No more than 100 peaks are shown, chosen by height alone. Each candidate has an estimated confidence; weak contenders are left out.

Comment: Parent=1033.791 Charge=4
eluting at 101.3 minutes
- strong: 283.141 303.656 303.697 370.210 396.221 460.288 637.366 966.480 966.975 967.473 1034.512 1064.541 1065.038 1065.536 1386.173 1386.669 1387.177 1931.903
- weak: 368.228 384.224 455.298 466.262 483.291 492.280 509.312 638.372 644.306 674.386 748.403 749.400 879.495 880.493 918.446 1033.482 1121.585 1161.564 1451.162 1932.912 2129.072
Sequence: VNVGLPANLLQIEPTQGM[Oxidation]IPVPSESKEIKDEDVDSVVR
P(correct): 0.60
Neutral mass: 4131.135 Da
Fragment ions: 460.288 y4 | 674.386 y6 | 918.446 y8 | 1161.564 y10 | 966.480 y17(2+) | 1064.541 y19(2+) | 1386.173 y25(2+) | 370.210 b4 | 483.291 b5 | 466.262 b5-NH3 | 748.403 b8-NH3 | 455.298 a5 | 283.141 int PAN | 384.224 int NVGL | 396.221 int LPAN | 637.366 int PANLLQ | 644.306 int PTQGM[Oxidation]I | 638.372 int PANLLQ M+1 | 749.400 b8-NH3 M+1 | 966.975 y17(2+) M+1 | 967.473 y17(2+) M+2 | 1065.038 y19(2+) M+1 | 1065.536 y19(2+) M+2 | 1386.669 y25(2+) M+1 | 1387.177 y25(2+) M+2

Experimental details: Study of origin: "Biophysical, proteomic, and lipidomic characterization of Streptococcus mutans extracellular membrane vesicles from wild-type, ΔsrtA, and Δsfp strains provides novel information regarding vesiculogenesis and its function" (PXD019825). In terms of species, the sample is from Streptococcus mutans serotype C. The sample: material: cytoplasmic membrane; medium: Terleckyj defined medium; genotype: wild type. Digested with trypsin. Which instrument? Q Exactive HF.